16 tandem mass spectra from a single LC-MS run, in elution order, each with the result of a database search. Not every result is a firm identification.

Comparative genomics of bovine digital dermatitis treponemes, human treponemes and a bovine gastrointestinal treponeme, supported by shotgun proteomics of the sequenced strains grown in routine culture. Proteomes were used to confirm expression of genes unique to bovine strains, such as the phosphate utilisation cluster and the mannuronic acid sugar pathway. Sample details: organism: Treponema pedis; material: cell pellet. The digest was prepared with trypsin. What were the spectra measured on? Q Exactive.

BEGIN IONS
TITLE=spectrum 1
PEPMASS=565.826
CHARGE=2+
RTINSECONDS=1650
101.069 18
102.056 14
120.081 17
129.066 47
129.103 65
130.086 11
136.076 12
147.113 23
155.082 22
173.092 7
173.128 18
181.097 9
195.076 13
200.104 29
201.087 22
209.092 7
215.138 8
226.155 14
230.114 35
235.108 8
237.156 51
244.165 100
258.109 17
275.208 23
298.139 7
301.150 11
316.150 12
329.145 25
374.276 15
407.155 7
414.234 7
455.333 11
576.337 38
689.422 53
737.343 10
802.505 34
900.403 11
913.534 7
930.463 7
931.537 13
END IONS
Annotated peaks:
  147.11 y1 +K
  275.21 y2 +K
  374.28 y3 +V
  576.34 y5 +SD
  689.42 y6 +I
  802.51 y7 +I
  931.54 y8 +E
  129.07 b2 +AG
  200.10 b3 +A
  329.15 b4 +E
  129.10 y1-H2O
  130.09 y1-NH3
  913.53 y8-H2O
  101.07 a2
  301.15 a4
  258.11 internal GAE
  298.14 internal ISD-H2O
  316.15 internal ISD
  102.06 imm(E)
Best hit: AGAEIISDVKK (very high, 99%)

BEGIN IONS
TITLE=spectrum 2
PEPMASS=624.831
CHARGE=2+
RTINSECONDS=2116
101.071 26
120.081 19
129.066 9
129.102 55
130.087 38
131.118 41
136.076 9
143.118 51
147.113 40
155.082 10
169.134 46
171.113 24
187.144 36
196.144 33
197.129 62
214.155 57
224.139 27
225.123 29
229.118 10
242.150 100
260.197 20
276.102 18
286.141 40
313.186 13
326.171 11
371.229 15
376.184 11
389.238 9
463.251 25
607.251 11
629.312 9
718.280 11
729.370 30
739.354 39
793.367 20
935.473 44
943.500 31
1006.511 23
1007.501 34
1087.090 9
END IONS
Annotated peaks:
  147.11 y1 +K
  260.20 y2 +L
  389.24 y3 +E
  793.37 y6 +M[+15.9949]QE
  1007.50 y8 +TL
  242.15 b2 +QL
  129.10 y1-H2O
  130.09 y1-NH3
  371.23 y3-H2O
  629.31 y5-NH3
  224.14 b2-H2O
  225.12 b2-NH3
  326.17 b3-NH3
  101.07 a1
  214.16 a2
Best hit: QLTLM[+15.9949]QEELK (very high, 99%)

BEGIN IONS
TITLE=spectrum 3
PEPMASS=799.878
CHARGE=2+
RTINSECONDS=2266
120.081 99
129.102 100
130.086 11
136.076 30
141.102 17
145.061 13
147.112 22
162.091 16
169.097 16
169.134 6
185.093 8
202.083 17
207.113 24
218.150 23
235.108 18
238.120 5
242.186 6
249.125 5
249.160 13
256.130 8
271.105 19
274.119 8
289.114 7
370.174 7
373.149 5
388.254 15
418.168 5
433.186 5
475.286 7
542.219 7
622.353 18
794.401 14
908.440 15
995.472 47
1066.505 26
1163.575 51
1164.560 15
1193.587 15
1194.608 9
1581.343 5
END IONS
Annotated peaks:
  147.11 y1 +K
  218.15 y2 +A
  388.25 y4 +GI
  475.29 y5 +S
  622.35 y6 +F
  794.40 y8 +GD
  908.44 y9 +N
  995.47 y10 +S
  1066.51 y11 +A
  1163.58 y12 +P
  235.11 b2 +FS
  129.10 y1-H2O
  130.09 y1-NH3
  274.12 b3-H2O
  418.17 b5-H2O
  207.11 a2
  141.10 internal PA-CO
  145.06 internal SG
  169.10 internal PA
  185.09 internal SP
  202.08 internal SN
  238.12 internal SPA-H2O
  256.13 internal SPA
  289.11 internal SGGS
  370.17 internal PASN
  542.22 internal PASNGD
  120.08 imm(F)
Best hit: FSGGSPASNGDFSGIAK (very high, 99%)

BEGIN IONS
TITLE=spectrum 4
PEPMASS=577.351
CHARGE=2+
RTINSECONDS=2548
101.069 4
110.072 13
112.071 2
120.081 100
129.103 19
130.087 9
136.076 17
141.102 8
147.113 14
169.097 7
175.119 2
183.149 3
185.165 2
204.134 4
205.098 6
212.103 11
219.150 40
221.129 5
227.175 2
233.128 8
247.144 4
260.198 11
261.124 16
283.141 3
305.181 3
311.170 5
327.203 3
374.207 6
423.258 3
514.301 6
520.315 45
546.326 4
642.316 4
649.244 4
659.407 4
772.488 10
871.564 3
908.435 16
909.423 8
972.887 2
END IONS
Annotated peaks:
  147.11 y1 +K
  204.13 y2 +G
  305.18 y3 +T
  546.33 y5 +LQ
  659.41 y6 +I
  772.49 y7 +L
  871.56 y8 +V
  169.10 b2 +AP
  283.14 b3 +N
  129.10 y1-H2O
  130.09 y1-NH3
  141.10 a2
  101.07 imm(Q)
Best hit: APNVLILQTGK (very high, 99%)

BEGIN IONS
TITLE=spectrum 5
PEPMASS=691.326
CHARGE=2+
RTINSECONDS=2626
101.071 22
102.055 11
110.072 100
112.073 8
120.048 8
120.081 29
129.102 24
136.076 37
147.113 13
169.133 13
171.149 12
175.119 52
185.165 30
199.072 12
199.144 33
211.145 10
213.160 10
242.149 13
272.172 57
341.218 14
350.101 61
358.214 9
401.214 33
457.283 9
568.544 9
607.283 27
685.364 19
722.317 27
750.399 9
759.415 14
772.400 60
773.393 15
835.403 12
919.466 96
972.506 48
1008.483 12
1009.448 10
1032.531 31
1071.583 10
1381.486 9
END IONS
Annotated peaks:
  175.12 y1 +R
  401.21 y3 +PE
  685.36 y6 +GIN
  772.40 y7 +S
  919.47 y8 +F
  350.10 b3 +SDM[+15.9949]
  102.06 imm(E)
  120.08 imm(F)
Best hit: SDM[+15.9949]IFSGINPER (very high, 99%)

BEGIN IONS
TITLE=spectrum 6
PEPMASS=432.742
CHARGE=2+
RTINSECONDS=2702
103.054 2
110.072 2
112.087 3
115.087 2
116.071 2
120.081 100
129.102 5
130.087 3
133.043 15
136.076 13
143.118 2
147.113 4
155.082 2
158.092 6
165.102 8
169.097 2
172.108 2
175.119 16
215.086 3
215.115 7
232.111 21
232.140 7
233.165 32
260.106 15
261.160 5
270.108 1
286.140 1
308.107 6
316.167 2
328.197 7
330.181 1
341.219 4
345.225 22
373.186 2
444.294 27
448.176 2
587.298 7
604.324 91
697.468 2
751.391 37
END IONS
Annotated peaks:
  175.12 y1 +R
  232.14 y2 +G
  345.23 y3 +L
  444.29 y4 +V
  604.32 y5 +C[+57.0215]
  751.39 y6 +F
  261.16 b2 +LF
  158.09 y1-NH3
  215.12 y2-NH3
  328.20 y3-NH3
  587.30 y5-NH3
  233.17 a2
  232.11 internal C[+57.0215]V-CO
  260.11 internal C[+57.0215]V
  308.11 internal FC[+57.0215]
  112.09 imm(R-NH3)
  120.08 imm(F)
  133.04 imm(C(cam))
Best hit: LFC[+57.0215]VLGR (very high, 99%)

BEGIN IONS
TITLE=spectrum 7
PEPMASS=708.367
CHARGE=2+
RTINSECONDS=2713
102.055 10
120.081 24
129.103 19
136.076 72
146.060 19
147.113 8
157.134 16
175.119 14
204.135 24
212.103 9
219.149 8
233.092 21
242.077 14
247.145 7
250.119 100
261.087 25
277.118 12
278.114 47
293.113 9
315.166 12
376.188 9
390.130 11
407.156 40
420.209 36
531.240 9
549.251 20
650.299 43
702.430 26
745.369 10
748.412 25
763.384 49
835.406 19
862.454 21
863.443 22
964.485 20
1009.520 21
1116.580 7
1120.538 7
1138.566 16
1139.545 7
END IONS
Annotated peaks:
  175.12 y1 +R
  702.43 y6
  1116.58 y10
  157.13 a2
  102.06 imm(E)
  120.08 imm(F)
Best hit: AIDGNNEPIVAFR (high, 90%)
Likely co-fragmented peptide: NYEFVLTESEGK/2 at m/z 708.34, with y1 147.11, y2 204.14, b2 278.11, b3 407.16, y4 420.21, y5 549.25, y6 650.30, y7 763.38, y8 862.45, y9 1009.52, y10 1138.57

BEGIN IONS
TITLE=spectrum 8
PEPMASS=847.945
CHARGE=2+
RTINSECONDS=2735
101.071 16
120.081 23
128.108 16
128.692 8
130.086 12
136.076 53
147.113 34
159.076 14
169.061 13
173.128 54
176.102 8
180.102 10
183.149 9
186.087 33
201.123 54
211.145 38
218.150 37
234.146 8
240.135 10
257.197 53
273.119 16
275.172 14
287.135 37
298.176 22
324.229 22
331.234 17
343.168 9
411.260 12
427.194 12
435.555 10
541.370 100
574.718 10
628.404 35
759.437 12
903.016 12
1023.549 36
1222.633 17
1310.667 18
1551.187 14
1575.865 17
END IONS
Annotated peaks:
  147.11 y1 +K
  218.15 y2 +A
  331.23 y3 +L
  541.37 y5 +PL
  628.40 y6 +S
  759.44 y7 +M
  1023.55 y9 +TY
  201.12 b2 +VT
  130.09 y1-NH3
  240.14 b3-H2O
  173.13 a2
  159.08 internal TG
  183.15 internal PL-CO
  186.09 internal GQ
  211.15 internal PL
  273.12 internal GQS
  287.14 internal TGQ
  298.18 internal SPL
  324.23 internal PLL
  411.26 internal SPLL
  101.07 imm(Q)
  136.08 imm(Y)
Best hit: VTGQSAQTYMSPLLAK (very high, 99%)

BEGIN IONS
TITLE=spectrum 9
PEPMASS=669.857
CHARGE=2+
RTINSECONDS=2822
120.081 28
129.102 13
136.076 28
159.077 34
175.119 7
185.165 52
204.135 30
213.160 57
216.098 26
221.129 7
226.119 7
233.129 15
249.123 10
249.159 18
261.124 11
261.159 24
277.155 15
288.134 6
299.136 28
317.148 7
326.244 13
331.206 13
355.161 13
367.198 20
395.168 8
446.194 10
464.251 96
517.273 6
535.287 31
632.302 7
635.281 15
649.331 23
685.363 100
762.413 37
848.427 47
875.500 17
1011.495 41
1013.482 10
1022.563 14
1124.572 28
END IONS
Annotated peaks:
  204.14 y2 +GK
  367.20 y3 +Y
  464.25 y4 +P
  535.29 y5 +A
  649.33 y6 +N
  762.41 y7 +L
  875.50 y8 +L
  1022.56 y9 +F
  159.08 b2 +TG
  216.10 b3 +G
  317.15 b4 +T
  129.10 y1-H2O
  632.30 y6-NH3
  299.14 b4-H2O
  221.13 internal TF-CO
  233.13 internal PY-CO
  249.12 internal TF
  261.12 internal PY
  261.16 internal FL
  120.08 imm(F)
  136.08 imm(Y)
Best hit: TGGTFLLNAPYGK (very high, 99%)
Likely co-fragmented peptide: LVIYYPQEVGR/2 at m/z 668.87, with y1 175.12, b2 213.16, b3 326.24, y3 331.21, y6 685.36, y7 848.43, y8 1011.50, y9 1124.57

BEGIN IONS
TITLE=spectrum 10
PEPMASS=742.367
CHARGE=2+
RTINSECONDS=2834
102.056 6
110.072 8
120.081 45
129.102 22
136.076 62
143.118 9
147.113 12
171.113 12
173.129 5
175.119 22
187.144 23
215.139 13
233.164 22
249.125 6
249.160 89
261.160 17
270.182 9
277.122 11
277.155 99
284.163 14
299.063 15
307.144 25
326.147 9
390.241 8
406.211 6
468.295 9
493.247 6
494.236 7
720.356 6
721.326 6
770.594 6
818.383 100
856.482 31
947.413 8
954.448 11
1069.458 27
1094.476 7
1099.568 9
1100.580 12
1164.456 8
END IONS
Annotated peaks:
  147.11 y1 +K
  307.14 y2 +C[+57.0215]
  406.21 y3 +V
  493.25 y4 +S
  721.33 y7 +GGN
  818.38 y8 +P
  947.41 y9 +E
  1094.48 y10 +F
  277.16 b2 +IY
  390.24 b3 +L
  129.10 y1-H2O
  249.16 a2
  233.16 internal LF-CO
  261.16 internal LF
  326.15 internal PGGN
  102.06 imm(E)
  120.08 imm(F)
  136.08 imm(Y)
Best hit: IYLFEPGGNSVC[+57.0215]K (very high, 99%)

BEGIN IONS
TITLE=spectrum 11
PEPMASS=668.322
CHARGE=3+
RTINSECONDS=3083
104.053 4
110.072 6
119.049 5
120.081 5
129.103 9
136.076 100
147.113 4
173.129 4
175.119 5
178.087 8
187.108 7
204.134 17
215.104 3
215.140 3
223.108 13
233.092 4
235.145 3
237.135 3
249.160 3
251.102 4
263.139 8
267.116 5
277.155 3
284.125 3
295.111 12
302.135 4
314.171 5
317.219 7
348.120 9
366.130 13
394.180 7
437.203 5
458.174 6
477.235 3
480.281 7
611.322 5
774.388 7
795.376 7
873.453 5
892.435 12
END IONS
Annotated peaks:
  175.12 y1 +R
  795.38 y6
  892.44 y7 +P
  284.13 internal PGE
  104.05 imm(M)
  120.08 imm(F)
  136.08 imm(Y)
Best hit: SGGYYNKPIMPGEFTWR (low, 60%)

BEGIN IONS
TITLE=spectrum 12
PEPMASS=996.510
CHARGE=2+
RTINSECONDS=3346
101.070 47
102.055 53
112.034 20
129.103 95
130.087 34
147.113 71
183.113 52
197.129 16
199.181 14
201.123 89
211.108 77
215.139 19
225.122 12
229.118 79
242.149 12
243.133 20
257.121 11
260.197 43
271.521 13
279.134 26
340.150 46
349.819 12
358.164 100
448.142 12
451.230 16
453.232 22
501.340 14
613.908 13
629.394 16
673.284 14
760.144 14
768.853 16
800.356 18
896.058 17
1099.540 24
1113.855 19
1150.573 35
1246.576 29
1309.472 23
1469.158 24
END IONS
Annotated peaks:
  147.11 y1 +K
  260.20 y2 +L
  501.34 y4 +QL
  629.39 y6 +GA
  229.12 b2 +EV
  358.16 b3 +E
  129.10 y1-H2O
  130.09 y1-NH3
  211.11 b2-H2O
  340.15 b3-H2O
  453.23 b4-H2O
  102.06 a1
  201.12 a2
  215.14 internal EL-CO
  225.12 internal EL-H2O
  242.15 internal QL
  243.13 internal EL
  101.07 imm(Q)
Best hit: EVELENKFENMGAQLLK (high, 90%)

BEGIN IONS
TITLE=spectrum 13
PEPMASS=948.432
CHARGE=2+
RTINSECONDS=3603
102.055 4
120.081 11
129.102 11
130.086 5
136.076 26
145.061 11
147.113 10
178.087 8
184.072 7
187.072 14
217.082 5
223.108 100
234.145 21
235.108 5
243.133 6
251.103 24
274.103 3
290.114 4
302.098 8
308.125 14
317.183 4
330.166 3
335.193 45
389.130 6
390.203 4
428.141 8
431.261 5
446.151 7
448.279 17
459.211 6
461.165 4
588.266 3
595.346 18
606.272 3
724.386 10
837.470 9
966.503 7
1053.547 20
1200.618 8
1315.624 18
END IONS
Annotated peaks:
  147.11 y1 +K
  234.15 y2 +S
  335.19 y3 +T
  448.28 y4 +I
  595.35 y5 +F
  724.39 y6 +E
  837.47 y7 +L
  966.50 y8 +E
  1053.55 y9 +S
  1200.62 y10 +F
  251.10 b2 +SY
  308.13 b3 +G
  129.10 y1-H2O
  130.09 y1-NH3
  317.18 y3-H2O
  290.11 b3-H2O
  223.11 a2
  145.06 internal GS
  187.07 internal GE
  217.08 internal SE
  235.11 internal FS
  243.13 internal EL
  274.10 internal SGE
  302.10 internal GED
  330.17 internal SEL
  389.13 internal SGED
  390.20 internal LEF
  459.21 internal SELE
  102.06 imm(E)
  120.08 imm(F)
  136.08 imm(Y)
Best hit: SYGSGEDFSELEFITSK (very high, 99%)

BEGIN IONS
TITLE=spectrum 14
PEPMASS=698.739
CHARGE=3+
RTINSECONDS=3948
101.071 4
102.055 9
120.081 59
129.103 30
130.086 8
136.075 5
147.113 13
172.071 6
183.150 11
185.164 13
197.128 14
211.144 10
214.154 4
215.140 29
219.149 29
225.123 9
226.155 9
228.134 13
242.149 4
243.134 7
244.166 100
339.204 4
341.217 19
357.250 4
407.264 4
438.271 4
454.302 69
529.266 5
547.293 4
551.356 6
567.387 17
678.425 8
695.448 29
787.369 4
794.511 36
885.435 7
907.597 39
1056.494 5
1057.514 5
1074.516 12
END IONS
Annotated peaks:
  147.11 y1 +K
  244.17 y2 +P
  357.25 y3 +L
  454.30 y4 +P
  567.39 y5 +L
  695.45 y6 +Q
  794.51 y7 +V
  907.60 y8 +L
  243.13 b2 +EL
  1074.52 b10
  129.10 y1-H2O
  130.09 y1-NH3
  226.16 y2-H2O
  678.43 y6-NH3
  225.12 b2-H2O
  787.37 b7-NH3
  102.06 a1
  215.14 a2
  172.07 internal NG
  183.15 internal LP-CO
  211.14 internal LP
  214.15 internal QL-CO
  228.13 internal LN
  242.15 internal QL
  339.20 internal QLP
  341.22 internal LVQ
  438.27 internal VQLP
  101.07 imm(Q)
  120.08 imm(F)
Best hit: ELNGDKFVNGILVQLPLPK (very high, 99%)

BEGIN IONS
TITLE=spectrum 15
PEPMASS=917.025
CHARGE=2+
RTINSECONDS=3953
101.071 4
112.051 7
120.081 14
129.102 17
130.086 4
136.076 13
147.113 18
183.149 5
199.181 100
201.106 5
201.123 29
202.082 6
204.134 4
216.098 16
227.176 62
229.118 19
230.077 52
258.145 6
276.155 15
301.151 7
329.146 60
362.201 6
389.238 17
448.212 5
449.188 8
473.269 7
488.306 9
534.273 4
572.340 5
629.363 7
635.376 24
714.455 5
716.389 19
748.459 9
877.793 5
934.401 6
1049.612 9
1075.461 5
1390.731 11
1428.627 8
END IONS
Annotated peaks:
  147.11 y1 +K
  276.16 y2 +E
  389.24 y3 +I
  488.31 y4 +V
  635.38 y5 +F
  748.46 y6 +I
  1049.61 y9 +TSL
  227.18 b2 +II
  129.10 y1-H2O
  130.09 y1-NH3
  258.15 y2-H2O
  199.18 a2
  201.12 internal SL
  216.10 internal NT
  229.12 internal ID
  120.08 imm(F)
Best hit: IIIDNTNTSLIFVIEK (very high, 99%)
Likely co-fragmented peptide: NDVLPMGYLISGPIGTGK/2 at m/z 916.49, with y2 204.13, b2 230.08, b3 329.15, y4 362.20, y6 572.34, y7 629.36, y8 716.39, y14 1390.73

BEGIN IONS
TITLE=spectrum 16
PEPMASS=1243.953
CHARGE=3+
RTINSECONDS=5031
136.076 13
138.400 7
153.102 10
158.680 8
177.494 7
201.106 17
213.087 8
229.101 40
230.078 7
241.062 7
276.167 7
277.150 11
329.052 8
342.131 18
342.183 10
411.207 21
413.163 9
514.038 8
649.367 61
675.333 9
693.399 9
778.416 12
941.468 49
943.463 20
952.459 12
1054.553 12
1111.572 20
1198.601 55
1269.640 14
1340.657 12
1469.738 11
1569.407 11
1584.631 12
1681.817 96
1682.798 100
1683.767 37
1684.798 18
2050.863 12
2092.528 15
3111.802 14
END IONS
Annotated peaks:
  276.17 y2 +TR
  649.37 y5 +PYI
  778.42 y6 +E
  941.47 y7 +Y
  1054.55 y8 +I
  1111.57 y9 +G
  1198.60 y10 +S
  1269.64 y11 +A
  1469.74 y13 +EA
  1681.82 y15 +PD
  277.15 b2 +IY
  952.46 b8
  1682.80 y31-H2O²⁺
  201.11 internal PM-CO
  213.09 internal PD
  229.10 internal PM
  230.08 internal ND
  342.13 internal PDE
  342.18 internal PML
  413.16 internal PDEA
  136.08 imm(Y)
Best hit: IYANDFDLLAISNAPMLSVPDEAASGIYEPYITR (high, 90%)